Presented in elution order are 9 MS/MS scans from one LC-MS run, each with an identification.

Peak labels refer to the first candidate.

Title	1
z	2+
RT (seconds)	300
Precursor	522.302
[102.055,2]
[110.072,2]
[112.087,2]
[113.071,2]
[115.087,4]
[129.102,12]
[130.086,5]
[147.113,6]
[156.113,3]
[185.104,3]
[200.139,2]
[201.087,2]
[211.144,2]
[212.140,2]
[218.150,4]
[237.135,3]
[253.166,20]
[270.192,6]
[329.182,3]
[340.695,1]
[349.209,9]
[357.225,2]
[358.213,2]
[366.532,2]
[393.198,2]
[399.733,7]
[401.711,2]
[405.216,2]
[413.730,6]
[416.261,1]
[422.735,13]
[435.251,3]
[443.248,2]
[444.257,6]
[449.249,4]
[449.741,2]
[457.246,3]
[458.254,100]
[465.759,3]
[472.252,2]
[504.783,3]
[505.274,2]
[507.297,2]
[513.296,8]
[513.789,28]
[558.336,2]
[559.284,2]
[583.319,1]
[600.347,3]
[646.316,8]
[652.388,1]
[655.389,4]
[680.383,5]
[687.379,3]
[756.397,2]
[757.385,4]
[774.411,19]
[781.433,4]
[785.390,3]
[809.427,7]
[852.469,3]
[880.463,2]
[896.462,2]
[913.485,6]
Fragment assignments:
mz,ion
513.789,precursor-NH3^2
253.166,b2-NH3
774.411,y7
129.102,y1-H2O
349.209,b6^2
513.296,precursor-H2O^2
809.427,b7-NH3
147.113,y1
913.485,y8-NH3
413.730,b7^2
444.257,b4
270.192,b2
680.383,b6-NH3
130.086,y1-NH3
218.150,y2
449.249,b8^2
757.385,y7-NH3
329.182,y3-H2O
687.379,y6
600.347,y5
457.246,y8-NH3^2
465.759,y8^2
880.463,b8-NH3
756.397,y7-H2O
102.055,Imm-E
112.087,Imm-R-NH3
201.087,int EA
405.216,b7-NH3^2
357.225,b3
200.139,y2-H2O
416.261,a4
340.695,b6-NH3^2
583.319,y5-NH3
Match: IRSSPREAK (99%)

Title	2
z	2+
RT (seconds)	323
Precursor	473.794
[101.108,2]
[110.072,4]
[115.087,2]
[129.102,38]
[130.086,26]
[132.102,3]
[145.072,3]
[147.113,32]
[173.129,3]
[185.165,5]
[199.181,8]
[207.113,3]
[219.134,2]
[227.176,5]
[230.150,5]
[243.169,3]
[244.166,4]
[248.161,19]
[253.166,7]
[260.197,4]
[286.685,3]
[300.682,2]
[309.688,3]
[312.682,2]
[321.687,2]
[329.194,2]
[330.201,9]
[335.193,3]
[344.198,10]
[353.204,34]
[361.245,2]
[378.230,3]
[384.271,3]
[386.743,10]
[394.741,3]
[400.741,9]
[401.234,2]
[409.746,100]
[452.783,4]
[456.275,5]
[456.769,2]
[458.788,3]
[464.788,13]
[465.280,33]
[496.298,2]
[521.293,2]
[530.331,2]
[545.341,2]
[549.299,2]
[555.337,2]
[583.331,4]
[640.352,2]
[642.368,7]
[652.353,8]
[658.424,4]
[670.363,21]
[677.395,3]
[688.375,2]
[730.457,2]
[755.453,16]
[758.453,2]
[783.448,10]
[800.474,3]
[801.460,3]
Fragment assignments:
mz,ion
129.102,y1-H2O
465.280,precursor-NH3^2
147.113,y1
130.086,y1-NH3
670.363,b6-NH3
248.161,b4-H2O^2
464.788,precursor-H2O^2
783.448,b7-NH3
344.198,b6^2
400.741,b7^2
330.201,y3-NH3
253.166,b2-NH3
260.197,y2
583.331,b5-NH3
243.169,y2-NH3
800.474,b7
677.395,y6
335.193,b6-H2O^2
496.298,b4-NH3
521.293,y5
300.682,b5^2
101.108,Imm-K
Match: LRRSSSLK (99%)

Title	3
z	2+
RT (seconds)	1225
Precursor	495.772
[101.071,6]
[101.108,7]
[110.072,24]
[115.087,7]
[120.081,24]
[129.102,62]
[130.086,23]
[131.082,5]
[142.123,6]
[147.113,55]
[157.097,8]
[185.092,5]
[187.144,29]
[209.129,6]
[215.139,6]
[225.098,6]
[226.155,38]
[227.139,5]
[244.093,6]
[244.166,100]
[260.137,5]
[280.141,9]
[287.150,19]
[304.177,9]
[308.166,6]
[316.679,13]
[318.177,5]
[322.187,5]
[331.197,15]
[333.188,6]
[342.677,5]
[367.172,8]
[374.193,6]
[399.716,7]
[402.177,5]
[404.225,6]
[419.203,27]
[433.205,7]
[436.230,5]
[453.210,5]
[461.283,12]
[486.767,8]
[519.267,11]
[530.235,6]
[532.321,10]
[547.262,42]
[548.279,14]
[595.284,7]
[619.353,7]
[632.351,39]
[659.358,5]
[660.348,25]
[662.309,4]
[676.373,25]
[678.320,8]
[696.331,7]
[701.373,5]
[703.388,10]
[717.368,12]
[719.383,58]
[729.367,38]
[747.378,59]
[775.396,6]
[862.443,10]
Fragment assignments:
mz,ion
244.166,y2
129.102,y1-H2O
747.378,b6
719.383,a6
147.113,y1
547.262,b4
632.351,a5
226.155,y2-H2O
729.367,b6-H2O
419.203,b3
660.348,b5
120.081,Imm-F
130.086,y1-NH3
287.150,b2-NH3
331.197,y3
519.267,a4
304.177,b2
157.097,int SP-CO
486.767,precursor-H2O^2
101.108,Imm-K
244.093,int DQ
101.071,Imm-Q
374.193,b6^2
530.235,b4-NH3
402.177,b3-NH3
227.139,y2-NH3
185.092,int SP
Match: FRDQLSPK (99%)

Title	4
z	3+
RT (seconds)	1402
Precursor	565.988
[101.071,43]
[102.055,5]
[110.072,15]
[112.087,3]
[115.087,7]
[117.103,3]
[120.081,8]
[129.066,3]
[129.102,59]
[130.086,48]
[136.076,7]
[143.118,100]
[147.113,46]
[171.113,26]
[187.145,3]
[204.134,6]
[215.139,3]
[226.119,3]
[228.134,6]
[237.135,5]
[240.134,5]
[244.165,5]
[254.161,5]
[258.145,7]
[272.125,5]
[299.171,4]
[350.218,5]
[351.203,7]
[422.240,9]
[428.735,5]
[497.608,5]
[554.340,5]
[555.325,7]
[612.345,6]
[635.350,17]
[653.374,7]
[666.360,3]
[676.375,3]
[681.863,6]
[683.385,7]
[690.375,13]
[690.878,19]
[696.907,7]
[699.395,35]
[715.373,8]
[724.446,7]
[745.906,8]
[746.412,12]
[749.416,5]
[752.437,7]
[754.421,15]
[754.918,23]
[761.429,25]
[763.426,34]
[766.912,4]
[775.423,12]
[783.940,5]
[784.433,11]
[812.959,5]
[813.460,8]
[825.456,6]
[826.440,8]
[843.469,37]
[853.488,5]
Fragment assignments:
mz,ion
143.118,a2
129.102,y1-H2O
130.086,y1-NH3
147.113,y1
101.071,Imm-Q
843.469,y7
699.395,y12^2
763.426,y13^2
171.113,b2
754.918,y13-NH3^2
690.878,y12-NH3^2
754.421,y13-H2O^2
775.423,b14^2
746.412,y6
422.240,y7^2
826.440,y7-NH3
813.460,y14^2 13C
653.374,b6
752.437,b7
724.446,a7
555.325,int PRTVT
258.145,y2-H2O
825.456,y7-H2O
228.134,int VQ
812.959,y14^2
254.161,int PR
102.055,Imm-E
853.488,b8
299.171,b3
766.912,b14-NH3^2
226.119,int QP
112.087,Imm-R-NH3
Match: AVQPRTVTPLRNSEK (99%)

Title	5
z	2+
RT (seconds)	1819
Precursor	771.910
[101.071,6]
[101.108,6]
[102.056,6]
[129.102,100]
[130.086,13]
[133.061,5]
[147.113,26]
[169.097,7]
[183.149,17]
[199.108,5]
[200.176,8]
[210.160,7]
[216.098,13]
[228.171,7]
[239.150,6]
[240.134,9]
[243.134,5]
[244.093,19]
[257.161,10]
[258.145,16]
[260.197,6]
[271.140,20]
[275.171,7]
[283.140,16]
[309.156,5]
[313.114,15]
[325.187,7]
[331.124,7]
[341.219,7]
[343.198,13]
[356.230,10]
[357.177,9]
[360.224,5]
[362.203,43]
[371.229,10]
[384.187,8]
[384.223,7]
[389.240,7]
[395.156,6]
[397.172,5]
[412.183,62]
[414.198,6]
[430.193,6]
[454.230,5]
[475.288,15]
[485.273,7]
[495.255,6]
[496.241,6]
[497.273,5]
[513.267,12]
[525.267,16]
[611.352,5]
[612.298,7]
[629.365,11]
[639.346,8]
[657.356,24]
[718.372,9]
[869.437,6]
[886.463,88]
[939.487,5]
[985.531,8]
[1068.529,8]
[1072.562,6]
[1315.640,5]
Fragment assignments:
mz,ion
129.102,y1-H2O
886.463,y8
412.183,int PANE
362.203,y3
147.113,y1
657.356,b6
244.093,int DQ
283.140,int PAN
258.145,y2-NH3
525.267,int PANEI
475.288,y4
313.114,int DQS-H2O
343.198,b3
216.098,int QS
130.086,y1-NH3
629.365,a6
257.161,y2-H2O
718.372,y6
357.177,int NEI
639.346,b6-H2O
985.531,y9
200.176,a2
1068.529,b10
228.171,b2
325.187,b3-H2O
210.160,b2-H2O
612.298,int PANEIS
331.124,int DQS
275.171,y2
169.097,int PA
102.056,Imm-E
101.071,Imm-Q
869.437,y8-NH3
101.108,a1
430.193,int VDQS
1072.562,y10
939.487,b9
1315.640,y12
454.230,b4-NH3
243.134,int EI
Match: KVDQSVPANEISQK (99%)

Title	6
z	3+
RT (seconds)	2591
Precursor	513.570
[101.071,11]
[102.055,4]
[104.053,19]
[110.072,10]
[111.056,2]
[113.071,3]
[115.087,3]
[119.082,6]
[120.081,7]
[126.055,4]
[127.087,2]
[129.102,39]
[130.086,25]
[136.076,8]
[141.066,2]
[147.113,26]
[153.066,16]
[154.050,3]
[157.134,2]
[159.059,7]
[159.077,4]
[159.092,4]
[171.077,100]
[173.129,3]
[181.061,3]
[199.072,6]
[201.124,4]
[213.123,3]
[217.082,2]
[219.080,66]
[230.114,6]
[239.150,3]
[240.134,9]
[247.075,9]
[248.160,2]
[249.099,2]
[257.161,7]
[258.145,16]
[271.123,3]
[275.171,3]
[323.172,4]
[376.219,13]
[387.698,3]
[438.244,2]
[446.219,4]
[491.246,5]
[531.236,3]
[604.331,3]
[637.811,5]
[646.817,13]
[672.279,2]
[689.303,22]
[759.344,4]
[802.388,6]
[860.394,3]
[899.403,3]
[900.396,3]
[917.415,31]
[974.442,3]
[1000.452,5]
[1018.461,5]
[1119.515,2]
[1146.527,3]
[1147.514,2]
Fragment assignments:
mz,ion
219.080,a2
129.102,y1-H2O
147.113,y1
130.086,y1-NH3
104.053,Imm-M
258.145,y2-NH3
646.817,y11^2
376.219,y3
101.071,Imm-Q
247.075,b2
257.161,y2-H2O
491.246,y4
637.811,y11-H2O^2
446.219,int GTMR
604.331,y5
275.171,y2
531.236,int MRQD
Match: DMGTMRQDIDTQK (99%)

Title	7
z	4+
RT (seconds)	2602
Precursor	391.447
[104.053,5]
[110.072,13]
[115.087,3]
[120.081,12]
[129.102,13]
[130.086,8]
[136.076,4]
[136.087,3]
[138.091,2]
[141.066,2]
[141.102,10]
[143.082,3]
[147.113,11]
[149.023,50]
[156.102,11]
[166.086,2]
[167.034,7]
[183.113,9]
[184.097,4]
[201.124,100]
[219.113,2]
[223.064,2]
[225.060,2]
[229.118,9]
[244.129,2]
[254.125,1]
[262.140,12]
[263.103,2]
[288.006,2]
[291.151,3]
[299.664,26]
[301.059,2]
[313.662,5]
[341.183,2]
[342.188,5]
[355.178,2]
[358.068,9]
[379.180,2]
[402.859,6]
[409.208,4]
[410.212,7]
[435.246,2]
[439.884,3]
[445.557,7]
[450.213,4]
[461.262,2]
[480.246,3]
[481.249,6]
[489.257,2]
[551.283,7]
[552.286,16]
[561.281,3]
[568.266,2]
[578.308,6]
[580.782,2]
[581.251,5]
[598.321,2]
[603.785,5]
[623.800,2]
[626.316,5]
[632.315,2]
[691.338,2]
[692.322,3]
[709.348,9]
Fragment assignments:
mz,ion
201.124,a2
552.286,b5-H2O
129.102,y1-H2O
110.072,Imm-H
120.081,Imm-F
147.113,y1
229.118,b2
709.348,y6
130.086,y1-NH3
445.557,y11^3
578.308,y5
342.188,int ANR
104.053,Imm-M
692.322,y6-NH3
561.281,y5-NH3
489.257,int ANRF
632.315,y10^2
355.178,y6^2
623.800,y10-NH3^2
691.338,y6-H2O
Match: DIANRFHMMRGSK (90%)

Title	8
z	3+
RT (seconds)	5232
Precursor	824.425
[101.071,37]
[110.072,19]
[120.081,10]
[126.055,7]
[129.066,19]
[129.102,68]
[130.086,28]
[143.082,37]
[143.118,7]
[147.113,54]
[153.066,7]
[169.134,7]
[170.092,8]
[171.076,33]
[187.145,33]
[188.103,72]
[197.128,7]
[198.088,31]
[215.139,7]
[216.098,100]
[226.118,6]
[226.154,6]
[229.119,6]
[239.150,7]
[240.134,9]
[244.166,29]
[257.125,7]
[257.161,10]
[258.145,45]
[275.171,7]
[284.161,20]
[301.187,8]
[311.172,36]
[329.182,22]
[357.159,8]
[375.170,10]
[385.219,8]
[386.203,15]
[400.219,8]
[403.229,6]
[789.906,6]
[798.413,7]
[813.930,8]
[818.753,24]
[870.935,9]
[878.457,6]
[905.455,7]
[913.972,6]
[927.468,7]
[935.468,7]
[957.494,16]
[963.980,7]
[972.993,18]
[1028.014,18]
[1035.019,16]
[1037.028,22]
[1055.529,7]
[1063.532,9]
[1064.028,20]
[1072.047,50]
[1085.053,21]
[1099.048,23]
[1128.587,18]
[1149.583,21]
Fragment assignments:
mz,ion
216.098,b2
188.103,a2
129.102,y1-H2O
147.113,y1
1072.047,y18^2
258.145,y2-NH3
101.071,Imm-Q
311.172,b3-H2O
187.145,int TL-CO
198.088,b2-H2O
130.086,y1-NH3
818.753,precursor-NH3^3
1099.048,b19^2
329.182,b3
1064.028,y18-NH3^2 13C
1128.587,y19^2
1028.014,y17-NH3^2
1035.019,b18^2
386.203,y3-NH3
257.161,y2-H2O
1063.532,y18-NH3^2
301.187,a3
400.219,b4
813.930,b14^2
385.219,y3-H2O
798.413,y13-NH3^2
935.468,b16^2
215.139,int TL
275.171,y2
257.125,int QQ
963.980,y16-NH3^2
197.128,int TL-H2O
229.119,int VE
403.229,y3
878.457,b15^2
Match: NTLAQTTENLRRVEENAQQQK (90%)

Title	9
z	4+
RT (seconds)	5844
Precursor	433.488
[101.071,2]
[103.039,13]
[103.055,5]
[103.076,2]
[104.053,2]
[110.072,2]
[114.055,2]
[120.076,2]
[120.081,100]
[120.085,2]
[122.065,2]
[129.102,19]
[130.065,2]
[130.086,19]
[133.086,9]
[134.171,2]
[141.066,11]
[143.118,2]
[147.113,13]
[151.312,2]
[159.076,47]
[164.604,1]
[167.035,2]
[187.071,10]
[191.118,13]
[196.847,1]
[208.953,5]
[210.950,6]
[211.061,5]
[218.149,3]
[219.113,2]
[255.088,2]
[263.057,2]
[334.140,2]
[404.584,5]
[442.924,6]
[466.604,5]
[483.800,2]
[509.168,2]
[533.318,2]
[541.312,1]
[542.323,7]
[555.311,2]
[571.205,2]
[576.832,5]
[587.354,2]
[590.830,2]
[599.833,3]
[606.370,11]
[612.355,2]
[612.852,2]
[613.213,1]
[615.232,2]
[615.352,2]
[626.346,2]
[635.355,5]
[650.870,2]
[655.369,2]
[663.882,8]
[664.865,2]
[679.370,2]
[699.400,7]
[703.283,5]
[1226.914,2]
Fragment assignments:
mz,ion
120.081,Imm-F
159.076,a2
129.102,y1-H2O
130.086,y1-NH3
147.113,y1
191.118,int AF-CO
606.370,y11^2
187.071,b2
663.882,y12^2
699.400,y13^2
442.924,y12^3
466.604,y13^3
404.584,y11^3
218.149,y2
655.369,y12-NH3^2
101.071,Imm-Q
219.113,int AF
334.140,b3
Match: DAFADAVQRARQIAAK (90%)

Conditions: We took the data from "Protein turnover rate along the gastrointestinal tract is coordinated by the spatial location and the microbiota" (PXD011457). The sample was obtained from Mus musculus. The sample: fraction: SAX fraction pH 11. Proteins were subjected to digestion with trypsin. Fragmentation was carried out by HCD.